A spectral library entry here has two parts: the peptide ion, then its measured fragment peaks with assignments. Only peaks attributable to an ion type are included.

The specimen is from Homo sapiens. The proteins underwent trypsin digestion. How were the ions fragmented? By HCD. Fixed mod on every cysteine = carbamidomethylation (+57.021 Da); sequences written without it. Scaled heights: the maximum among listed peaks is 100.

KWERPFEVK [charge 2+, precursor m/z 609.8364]
120.0813: 7% = immonium F
129.1027: 100% = y_1-H2O
130.0868: 28% = y_1-NH3
147.1132: 50% = y_1
159.0920: 7% = immonium W
246.1819: 29% = y_2
487.2500: 15% = b_7++
536.7846: 9% = b_8++
545.7875: 9% = y_8++
600.3247: 7% = b_4
601.3267: 17% = precursor-NH3++
775.4500: 7% = y_6
904.4904: 20% = y_7
945.4937: 12% = a_7
956.4651: 10% = b_7-NH3
973.4926: 55% = b_7
1044.5660: 16% = a_8
1072.5598: 18% = b_8
1090.5714: 40% = y_8
P(correct): 99%

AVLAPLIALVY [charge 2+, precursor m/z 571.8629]
136.0757: 42% = immonium Y
143.1181: 74% = a_2
171.1130: 42% = b_2
182.0817: 100% = y_1
281.1510: 41% = y_2
284.1974: 54% = b_3
324.2274: 43% = int. PLI
355.2332: 24% = b_4
395.2656: 86% = int. LAPL
508.3528: 62% = int. PLIAL
565.3729: 72% = b_6
607.4193: 27% = int. PLIALV
678.4586: 68% = b_7
749.4933: 76% = b_8
P(correct): 99%